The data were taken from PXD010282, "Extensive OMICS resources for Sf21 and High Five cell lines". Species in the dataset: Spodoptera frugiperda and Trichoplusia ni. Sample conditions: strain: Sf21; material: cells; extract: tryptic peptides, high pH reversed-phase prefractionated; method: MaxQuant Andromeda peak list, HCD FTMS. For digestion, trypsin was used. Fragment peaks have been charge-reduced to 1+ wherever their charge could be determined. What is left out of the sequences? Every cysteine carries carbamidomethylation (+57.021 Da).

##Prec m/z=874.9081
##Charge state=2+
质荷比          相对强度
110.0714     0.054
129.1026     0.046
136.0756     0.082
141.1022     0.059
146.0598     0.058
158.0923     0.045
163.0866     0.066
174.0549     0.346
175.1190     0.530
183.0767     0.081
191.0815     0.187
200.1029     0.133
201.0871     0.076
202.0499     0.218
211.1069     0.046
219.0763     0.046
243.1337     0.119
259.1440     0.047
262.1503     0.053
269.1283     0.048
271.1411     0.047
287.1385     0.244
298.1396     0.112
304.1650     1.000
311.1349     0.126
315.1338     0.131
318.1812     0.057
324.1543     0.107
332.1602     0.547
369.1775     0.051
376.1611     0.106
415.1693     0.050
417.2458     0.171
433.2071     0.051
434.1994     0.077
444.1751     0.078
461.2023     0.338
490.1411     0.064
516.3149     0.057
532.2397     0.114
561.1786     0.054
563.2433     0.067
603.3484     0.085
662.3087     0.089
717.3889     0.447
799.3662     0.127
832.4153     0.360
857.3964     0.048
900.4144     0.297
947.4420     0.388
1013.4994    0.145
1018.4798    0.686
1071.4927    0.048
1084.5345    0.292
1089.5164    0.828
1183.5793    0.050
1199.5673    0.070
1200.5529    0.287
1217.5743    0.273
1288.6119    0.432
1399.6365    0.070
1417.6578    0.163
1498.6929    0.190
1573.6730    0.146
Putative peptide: W[+31.9898]LEAQAADDNSVLER, 90%
Monoisotopic mass: 1747.8013 Da | Share of listed intensity explained: 68% | Bonds covered: 13 of 14
Peak identities:
mz,ion
158.0923,y1-NH3
175.1190,y1
183.0767,internal EA-H2O
191.0815,a1
200.1029,internal AQ
201.0871,internal EA
243.1337,internal LE
271.1411,internal AQA
287.1385,y2-NH3
304.1650,y2
332.1602,b2
417.2458,y3
433.2071,a3
461.2023,b3
516.3149,y4
532.2397,b4
603.3484,y5
717.3889,y6
832.4153,y7
947.4420,y8
1018.4798,y9
1089.5164,y10
1199.5673,y11-H2O
1200.5529,y11-NH3
1217.5743,y11
1288.6119,y12
1399.6365,y13-H2O
1417.6578,y13